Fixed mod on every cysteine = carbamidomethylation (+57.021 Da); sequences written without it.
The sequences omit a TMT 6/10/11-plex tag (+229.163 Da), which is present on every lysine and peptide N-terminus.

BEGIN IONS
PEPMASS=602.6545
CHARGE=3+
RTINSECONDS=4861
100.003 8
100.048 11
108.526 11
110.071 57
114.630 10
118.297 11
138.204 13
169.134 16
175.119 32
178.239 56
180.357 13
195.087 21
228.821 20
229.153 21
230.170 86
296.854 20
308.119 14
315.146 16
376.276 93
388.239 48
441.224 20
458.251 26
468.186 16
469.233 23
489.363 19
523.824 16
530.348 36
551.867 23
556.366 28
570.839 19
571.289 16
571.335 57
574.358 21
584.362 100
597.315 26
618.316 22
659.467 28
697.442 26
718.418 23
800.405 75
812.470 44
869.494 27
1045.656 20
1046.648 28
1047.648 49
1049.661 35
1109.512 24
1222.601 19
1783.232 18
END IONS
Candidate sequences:
* GTPVIDGHNDLPWR: almost certain, 99%
Calculated mass: 1804.9423 Da
Measured neutral mass: 1804.942 Da
Residues whose order the peaks leave open: G1-T2, P3-V4, N9-D10, P12-W13
Peak assignments:
175.119,y1
458.251,y3
571.335,y4
800.405,y6
469.233,y7^2+
1109.512,y9
1222.601,y10
388.239,b2
584.362,b4
697.442,b5
812.470,b6
869.494,b7
618.316,b10^2+
441.224,y3-NH3
556.366,a4
195.087,int. GH
110.071,imm. H
230.170,intact tag

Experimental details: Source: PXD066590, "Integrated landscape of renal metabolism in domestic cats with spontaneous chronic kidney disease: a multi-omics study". Sample species: Felis catus. Sample details: material: kidney medulla. The digest was prepared with trypsin. Spectra were acquired on Orbitrap Fusion Lumos.